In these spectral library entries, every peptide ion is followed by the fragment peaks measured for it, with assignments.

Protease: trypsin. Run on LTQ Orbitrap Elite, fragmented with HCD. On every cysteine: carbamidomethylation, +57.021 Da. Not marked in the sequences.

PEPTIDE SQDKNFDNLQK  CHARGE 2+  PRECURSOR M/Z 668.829
	120.081 = 5 = Imm-F
	129.102 = 29 = y1-H2O
	130.087 = 5 = y1-NH3
	140.144 = 8
	147.113 = 17 = y1
	175.119 = 8
	178.053 = 5
	186.124 = 15
	210.026 = 4
	214.119 = 5
	216.098 = 13 = b2
	223.154 = 6
	240.139 = 4
	244.130 = 8
	244.166 = 6
	257.160 = 9 = y2-H2O
	258.145 = 14 = y2-NH3
	275.172 = 7 = y2
	331.127 = 5 = b3
	359.027 = 7
	408.233 = 5
	490.237 = 4
	502.301 = 9 = y4
	555.240 = 5
	561.287 = 9 = y9(2+)
	561.780 = 5
	573.264 = 5 = b5
	578.243 = 5
	591.247 = 6
	591.736 = 5
	594.250 = 5
	595.271 = 13
	598.232 = 7
	599.260 = 7
	600.245 = 12
	605.243 = 10
	605.355 = 100
	615.802 = 6
	616.271 = 5
	617.283 = 14
	619.802 = 7
	622.370 = 5
	623.273 = 17
	625.321 = 8 = y10(2+)
	641.279 = 10
	642.814 = 5
	651.314 = 12
	660.326 = 10 = precursor-NH3(2+)
	764.404 = 9 = y6
	803.433 = 8
	835.359 = 9 = b7
	878.434 = 14 = y7
	879.455 = 6
	903.074 = 5
	949.401 = 5 = b8
	1016.730 = 4
	1034.493 = 7 = a9
	1062.494 = 5 = b9
	1121.556 = 24 = y9
	1190.544 = 6 = b10
Match probability: 99%